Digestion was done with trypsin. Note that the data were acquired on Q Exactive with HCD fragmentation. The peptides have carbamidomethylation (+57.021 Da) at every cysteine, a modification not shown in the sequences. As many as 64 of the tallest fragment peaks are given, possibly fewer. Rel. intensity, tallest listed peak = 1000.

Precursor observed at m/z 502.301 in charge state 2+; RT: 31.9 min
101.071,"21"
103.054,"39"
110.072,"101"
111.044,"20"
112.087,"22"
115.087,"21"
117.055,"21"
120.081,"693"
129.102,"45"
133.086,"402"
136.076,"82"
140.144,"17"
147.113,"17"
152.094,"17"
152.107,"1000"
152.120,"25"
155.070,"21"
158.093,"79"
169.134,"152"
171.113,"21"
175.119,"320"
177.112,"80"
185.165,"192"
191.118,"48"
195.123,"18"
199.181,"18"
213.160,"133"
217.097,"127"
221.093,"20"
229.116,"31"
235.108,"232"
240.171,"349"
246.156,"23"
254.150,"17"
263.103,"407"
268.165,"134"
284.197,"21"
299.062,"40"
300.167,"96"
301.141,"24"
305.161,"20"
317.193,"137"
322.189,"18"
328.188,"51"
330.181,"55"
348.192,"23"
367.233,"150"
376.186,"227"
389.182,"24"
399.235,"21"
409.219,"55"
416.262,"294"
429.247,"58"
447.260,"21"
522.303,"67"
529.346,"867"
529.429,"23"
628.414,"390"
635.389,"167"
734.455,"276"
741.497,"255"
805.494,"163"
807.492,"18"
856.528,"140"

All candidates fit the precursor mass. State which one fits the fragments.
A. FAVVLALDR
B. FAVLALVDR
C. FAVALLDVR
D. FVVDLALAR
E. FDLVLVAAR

E

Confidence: 99%
Peaks accounted for: 175.12 = y(1) +R; 246.16 = y(2) +A; 317.19 = y(3) +A; 416.26 = y(4) +V; 529.35 = y(5) +L; 628.41 = y(6) +V; 741.50 = y(7) +L; 856.53 = y(8) +D; 263.10 = b(2) +FD; 376.19 = b(3) +L; 158.09 = y(1)-NH3; 300.17 = y(3)-NH3; 399.24 = y(4)-NH3; 235.11 = a(2); 348.19 = a(3); 171.11 = internal VA; 185.17 = internal LV-CO; 213.16 = internal LV; 229.12 = internal DL; 284.20 = internal LVA; 328.19 = internal DLV; 112.09 = imm R-NH3; 120.08 = imm F